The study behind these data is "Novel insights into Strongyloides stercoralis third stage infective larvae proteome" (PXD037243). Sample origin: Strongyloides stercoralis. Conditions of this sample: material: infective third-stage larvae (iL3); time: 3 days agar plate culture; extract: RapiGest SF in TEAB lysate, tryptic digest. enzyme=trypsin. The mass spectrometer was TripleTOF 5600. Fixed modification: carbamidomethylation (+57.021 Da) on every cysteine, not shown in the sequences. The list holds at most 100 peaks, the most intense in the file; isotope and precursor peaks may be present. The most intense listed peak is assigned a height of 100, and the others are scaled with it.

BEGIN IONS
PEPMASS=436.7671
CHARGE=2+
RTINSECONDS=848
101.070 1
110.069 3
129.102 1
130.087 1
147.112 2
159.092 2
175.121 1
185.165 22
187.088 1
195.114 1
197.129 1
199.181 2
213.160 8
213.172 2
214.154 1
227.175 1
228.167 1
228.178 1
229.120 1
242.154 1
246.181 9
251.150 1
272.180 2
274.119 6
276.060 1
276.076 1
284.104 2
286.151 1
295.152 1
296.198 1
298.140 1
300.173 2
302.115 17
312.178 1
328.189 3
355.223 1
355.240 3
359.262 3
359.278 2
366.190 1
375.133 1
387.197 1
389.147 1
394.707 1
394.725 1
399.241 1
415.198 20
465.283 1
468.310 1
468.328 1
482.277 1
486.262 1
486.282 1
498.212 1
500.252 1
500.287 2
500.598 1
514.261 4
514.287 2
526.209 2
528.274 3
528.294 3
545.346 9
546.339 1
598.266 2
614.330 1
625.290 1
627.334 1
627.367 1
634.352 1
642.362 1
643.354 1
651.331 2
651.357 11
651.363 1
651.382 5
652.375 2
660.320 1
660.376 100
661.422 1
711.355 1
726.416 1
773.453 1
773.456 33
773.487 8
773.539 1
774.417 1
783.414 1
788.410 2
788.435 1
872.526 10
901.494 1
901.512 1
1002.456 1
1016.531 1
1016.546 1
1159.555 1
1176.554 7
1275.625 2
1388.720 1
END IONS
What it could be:
1. VIDWIVK: 0.99
Monoisotopic mass: 871.5167 Da; Precursor mass error: +3.3 ppm; Bond coverage: 6 of 6; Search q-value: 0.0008; Observed mass: 871.520 Da
Peak identities:
y1 147.112
y2 246.181
y3 359.262
y4 545.346
y5 660.376
y6 773.456
b2 213.160
b3 328.189
b4 514.261
b6 726.416
y1-H2O 129.102
y1-NH3 130.087
y5-H2O 642.362
y5-NH3 643.354
a2 185.165
precursor 872.526
internal ID 229.120
internal DW-CO 274.119
internal WI 300.173
internal DW 302.115
internal WIV 399.241
internal IDW 415.198
immonium W 159.092